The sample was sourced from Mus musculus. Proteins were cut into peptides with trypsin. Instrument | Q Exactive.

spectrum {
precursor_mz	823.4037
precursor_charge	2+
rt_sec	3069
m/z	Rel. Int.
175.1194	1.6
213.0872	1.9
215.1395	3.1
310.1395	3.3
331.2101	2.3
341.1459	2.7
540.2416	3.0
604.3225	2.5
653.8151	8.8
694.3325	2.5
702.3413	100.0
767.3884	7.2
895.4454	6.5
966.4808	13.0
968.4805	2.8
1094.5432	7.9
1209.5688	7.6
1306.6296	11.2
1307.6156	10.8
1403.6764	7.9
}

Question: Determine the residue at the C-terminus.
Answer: Arginine (R).

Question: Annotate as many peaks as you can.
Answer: 175.1194 -> y1, 213.0872 -> int PD, 215.1395 -> a2, 310.1395 -> int PPD, 331.2101 -> y2, 341.1459 -> int PDQ, 540.2416 -> int PDQAQ, 604.3225 -> y4, 653.8151 -> y10^2+, 702.3413 -> y11^2+, 767.3884 -> y5, 895.4454 -> y6, 966.4808 -> y7, 1094.5432 -> y8, 1209.5688 -> y9, 1306.6296 -> y10, 1403.6764 -> y11

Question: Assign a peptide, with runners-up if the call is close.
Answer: ELPPDQAQYC[Carbamidomethyl]IK[Formyl]R, probability 90%

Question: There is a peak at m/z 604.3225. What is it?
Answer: The ion y4 accounts for m/z 604.3225: the last 4 residues (CIKR), charge 1+.